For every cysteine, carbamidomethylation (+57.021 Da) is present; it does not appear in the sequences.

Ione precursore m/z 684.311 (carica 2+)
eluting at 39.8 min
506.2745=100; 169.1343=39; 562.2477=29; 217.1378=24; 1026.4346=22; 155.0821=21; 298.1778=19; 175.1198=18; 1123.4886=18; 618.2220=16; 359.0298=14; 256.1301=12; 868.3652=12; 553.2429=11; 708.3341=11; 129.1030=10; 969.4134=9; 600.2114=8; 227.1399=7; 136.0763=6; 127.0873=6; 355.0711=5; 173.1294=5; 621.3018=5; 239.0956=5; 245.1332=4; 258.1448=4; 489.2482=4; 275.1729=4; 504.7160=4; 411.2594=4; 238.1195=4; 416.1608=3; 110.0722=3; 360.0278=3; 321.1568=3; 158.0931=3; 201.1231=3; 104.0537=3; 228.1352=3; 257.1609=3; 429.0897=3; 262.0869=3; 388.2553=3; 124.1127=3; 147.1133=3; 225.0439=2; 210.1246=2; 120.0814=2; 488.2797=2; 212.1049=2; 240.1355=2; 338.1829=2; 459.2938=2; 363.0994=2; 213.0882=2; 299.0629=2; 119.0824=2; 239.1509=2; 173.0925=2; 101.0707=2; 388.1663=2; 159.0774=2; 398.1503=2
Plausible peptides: {"LMPGTCSDPAYR": 0.99}
Modifications: only the fixed ones | Molecular formula: C57H90N16O19S2 | Matched intensity: 66% | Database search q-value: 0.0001 | Species: Kuenenia stuttgartiensis | Measured neutral mass: 1366.607 Da | Residues whose order the peaks leave open: L1-M2, P9-A10
Ions assigned:
- imm(M), 104.0537
- int(PG-CO), 127.0873
- imm(Y), 136.0763
- int(PG), 155.0821
- y1-NH3, 158.0931
- int(GT), 159.0774
- y1, 175.1198
- int(DP), 213.0882
- a2, 217.1378
- int(PGT-H2O), 238.1195
- b2, 245.1332
- int(PGT), 256.1301
- int(TC), 262.0869
- y2-NH3, 321.1568
- y2, 338.1829
- int(CSD), 363.0994
- int(PGTC), 416.1608
- y4-NH3, 489.2482
- y9-H2O++, 504.7160
- y4, 506.2745
- y10-H2O++, 553.2429
- y10++, 562.2477
- int(PGTCSD), 618.2220
- y5, 621.3018
- y6, 708.3341
- y7, 868.3652
- y8, 969.4134
- y9, 1026.4346
- y10, 1123.4886

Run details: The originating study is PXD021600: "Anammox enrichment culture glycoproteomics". Species listed for the study: Candidatus Kuenenia stuttgartensis and Candidatus Brocadia sapporoensis. Experimental condition: material: enrichment culture biomass. Proteolysis: trypsin. Instrument: Q Exactive (fragmentation by HCD).